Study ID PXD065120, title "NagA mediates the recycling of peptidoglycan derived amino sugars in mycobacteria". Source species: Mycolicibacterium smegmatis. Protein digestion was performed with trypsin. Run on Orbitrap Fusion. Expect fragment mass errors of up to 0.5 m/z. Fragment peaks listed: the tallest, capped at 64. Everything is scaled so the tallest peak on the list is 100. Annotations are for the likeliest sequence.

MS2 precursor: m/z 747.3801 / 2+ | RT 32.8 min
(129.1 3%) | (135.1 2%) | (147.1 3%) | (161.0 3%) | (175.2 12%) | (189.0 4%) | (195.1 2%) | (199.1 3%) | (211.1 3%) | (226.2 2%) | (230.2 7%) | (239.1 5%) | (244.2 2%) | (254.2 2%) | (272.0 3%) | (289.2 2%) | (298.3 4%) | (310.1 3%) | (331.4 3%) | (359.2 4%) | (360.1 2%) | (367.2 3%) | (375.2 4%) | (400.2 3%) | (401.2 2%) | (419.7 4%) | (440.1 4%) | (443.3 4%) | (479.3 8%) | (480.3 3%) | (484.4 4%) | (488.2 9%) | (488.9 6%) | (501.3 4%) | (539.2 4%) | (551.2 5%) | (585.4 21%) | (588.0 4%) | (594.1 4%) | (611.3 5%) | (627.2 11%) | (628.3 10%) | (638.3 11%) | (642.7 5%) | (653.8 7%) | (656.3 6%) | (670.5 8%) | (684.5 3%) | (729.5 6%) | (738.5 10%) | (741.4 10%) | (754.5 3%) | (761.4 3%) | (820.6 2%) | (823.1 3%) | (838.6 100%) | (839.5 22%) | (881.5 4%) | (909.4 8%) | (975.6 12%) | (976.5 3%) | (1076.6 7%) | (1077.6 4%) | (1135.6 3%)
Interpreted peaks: 175.2 = y1 | 359.2 = y3 | 488.2 = y4 | 585.4 = y5 | 684.5 = y6 | 741.4 = y7 | 838.6 = y8 | 975.6 = y9 | 1076.6 = y10 | 656.3 = b6 | 909.4 = b9 | 1135.6 = b11 | 400.2 = b4-H2O | 501.3 = b5-H2O | 638.3 = b6-H2O | 161.0 = a2 | 738.5 = prec-H2O++ | 839.5 = y8 M+1 | 976.5 = y9 M+1 | 1077.6 = y10 M+1
Sequences that fit:
- GMTQTHPGVPEALR, 0.99
PTMs: none | Elemental formula: C63H104N20O20S | Monoisotopic mass: 1492.7456 Da | Error: +0.0 ppm | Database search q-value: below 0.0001 | Source protein: Glycogen debranching enzyme GlgX (glgX, A0QX62) | Position in protein: 179-192